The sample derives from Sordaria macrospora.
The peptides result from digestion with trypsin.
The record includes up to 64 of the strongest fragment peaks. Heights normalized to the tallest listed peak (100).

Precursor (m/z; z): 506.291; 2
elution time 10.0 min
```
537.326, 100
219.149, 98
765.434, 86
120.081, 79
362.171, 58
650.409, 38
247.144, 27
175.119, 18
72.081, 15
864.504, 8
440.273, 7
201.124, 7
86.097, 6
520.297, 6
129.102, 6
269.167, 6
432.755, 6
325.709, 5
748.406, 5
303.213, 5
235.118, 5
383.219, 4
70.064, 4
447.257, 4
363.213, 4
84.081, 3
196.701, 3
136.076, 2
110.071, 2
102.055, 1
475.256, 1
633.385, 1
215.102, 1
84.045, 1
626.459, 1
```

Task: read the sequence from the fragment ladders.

Given a precursor m/z of 506.291 and a charge of 2+, the neutral mass equals 1010.567 Da.

Reading the y ions from the C-terminus, with water plus a proton (19.018) as the start:
y1 175.119: +156.101 = R
y2 303.213: +128.094 = K
y3 440.273: +137.060 = H
y4 537.326: +97.053 = P
y5 650.409: +113.083 = L/I
y6 765.434: +115.025 = D
y7 864.504: +99.070 = V
Intact peptide (MH+) less the final y ion: 147.07 = F

Here is the b series, read from the N-terminus and starting from a proton (1.007):
b2 247.144: +246.137 = a gap, perhaps F + V
b3 362.171: +115.027 = D
b4 475.256: +113.085 = L/I

FVDLPHKR is the matched peptide, and its calculated mass is 1010.566 Da. The steps do not tell L from I, so the letters chosen there are not shown by the ladders.

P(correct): 99%
Ions assigned: immonium P (70.064), immonium V (72.081), immonium K-NH3 (84.081), immonium L/I (86.097), immonium H (110.071), immonium F (120.081), y1 (175.119), int VD (215.102), a2 (219.149), int PH (235.118), b2 (247.144), y4^2 (269.167), y2 (303.213), y5^2 (325.709), b3 (362.171), int PHK (363.213), y6^2 (383.219), y7^2 (432.755), y3 (440.273), a4 (447.257), b4 (475.256), y4-NH3 (520.297), y4 (537.326), y5-NH3 (633.385), y5 (650.409), y6-NH3 (748.406), y6 (765.434), y7 (864.504)